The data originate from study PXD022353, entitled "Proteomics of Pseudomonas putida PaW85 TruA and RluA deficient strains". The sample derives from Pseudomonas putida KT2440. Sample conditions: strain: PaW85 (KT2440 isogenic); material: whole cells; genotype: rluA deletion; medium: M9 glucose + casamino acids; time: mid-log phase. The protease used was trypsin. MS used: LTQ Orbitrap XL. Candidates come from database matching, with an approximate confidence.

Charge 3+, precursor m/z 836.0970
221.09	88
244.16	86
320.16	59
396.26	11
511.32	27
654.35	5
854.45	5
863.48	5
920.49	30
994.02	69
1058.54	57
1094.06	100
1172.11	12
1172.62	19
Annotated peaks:
- 221.09: b2
- 244.16: y2
- 320.16: b3
- 396.26: y4-H2O
- 511.32: y5
- 920.49: y17++
- 994.02: y18++
- 1058.54: y19++
- 1094.06: y20++
- 1172.11: y22++
- 1172.62: y22++ isotope
Sequences that fit:
* YGVAEFDDSGRVLSLEEKPAVPK (prob. 90%)
PTMs: none
Theoretical neutral mass: 2505.2751 Da
Intensity explained: 97%
Bond coverage: 8 of 22
Protein match: Glucose-1-phosphate thymidylyltransferase (rfbA, Q88LZ3)
Protein's organism: Pseudomonas putida
Precursor neutral mass: 2505.269 Da
Order taken from the database: D7-K18, P19-V21, P22-K23